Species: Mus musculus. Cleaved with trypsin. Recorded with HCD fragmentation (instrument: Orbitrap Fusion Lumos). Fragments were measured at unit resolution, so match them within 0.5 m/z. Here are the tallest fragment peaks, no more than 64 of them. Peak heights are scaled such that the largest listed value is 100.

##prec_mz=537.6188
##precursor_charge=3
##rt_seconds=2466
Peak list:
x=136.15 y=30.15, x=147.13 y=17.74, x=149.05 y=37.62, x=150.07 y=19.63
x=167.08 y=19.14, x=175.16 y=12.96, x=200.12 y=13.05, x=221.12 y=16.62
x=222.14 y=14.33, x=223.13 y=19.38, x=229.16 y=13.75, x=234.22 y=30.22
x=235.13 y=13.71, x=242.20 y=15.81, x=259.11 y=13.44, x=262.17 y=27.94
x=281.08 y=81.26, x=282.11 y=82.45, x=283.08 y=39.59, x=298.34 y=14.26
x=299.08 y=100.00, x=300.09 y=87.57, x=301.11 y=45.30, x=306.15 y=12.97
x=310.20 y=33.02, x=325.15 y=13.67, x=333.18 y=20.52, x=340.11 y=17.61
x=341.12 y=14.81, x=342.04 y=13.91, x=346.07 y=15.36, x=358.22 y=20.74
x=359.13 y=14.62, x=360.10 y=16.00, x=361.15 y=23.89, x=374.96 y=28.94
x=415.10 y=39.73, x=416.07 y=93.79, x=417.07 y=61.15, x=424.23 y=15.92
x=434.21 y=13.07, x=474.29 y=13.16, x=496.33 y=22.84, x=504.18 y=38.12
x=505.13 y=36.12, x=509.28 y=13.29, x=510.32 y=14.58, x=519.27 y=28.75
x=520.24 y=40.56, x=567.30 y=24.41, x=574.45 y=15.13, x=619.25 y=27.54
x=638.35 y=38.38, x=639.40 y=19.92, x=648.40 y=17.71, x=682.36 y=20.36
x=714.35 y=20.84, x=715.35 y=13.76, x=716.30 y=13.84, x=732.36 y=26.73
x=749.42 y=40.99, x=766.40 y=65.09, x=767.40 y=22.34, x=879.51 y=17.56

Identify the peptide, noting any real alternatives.
1. EEVFNILQAAYVSK (0.99)

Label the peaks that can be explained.
mz,ion
136.15,immonium Y
147.13,y1
167.08,y3++
234.22,y2
259.11,b2
333.18,y3
340.11,b3-H2O
358.22,b3
496.33,y4
567.30,y5
619.25,b5
638.35,y6
639.40,y6 iso1
714.35,b6-H2O
732.36,b6
766.40,y7
767.40,y7 iso1
879.51,y8

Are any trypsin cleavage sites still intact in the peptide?
None present.

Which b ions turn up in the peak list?
b2, b3, b5 and b6.

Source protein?
Hepatocyte growth factor receptor (Met, P16056), residues 310 to 323.

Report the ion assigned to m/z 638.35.
Ion: y6. m/z: 638.35. Corresponds to the last 6 residues (AAYVSK), charge 1+.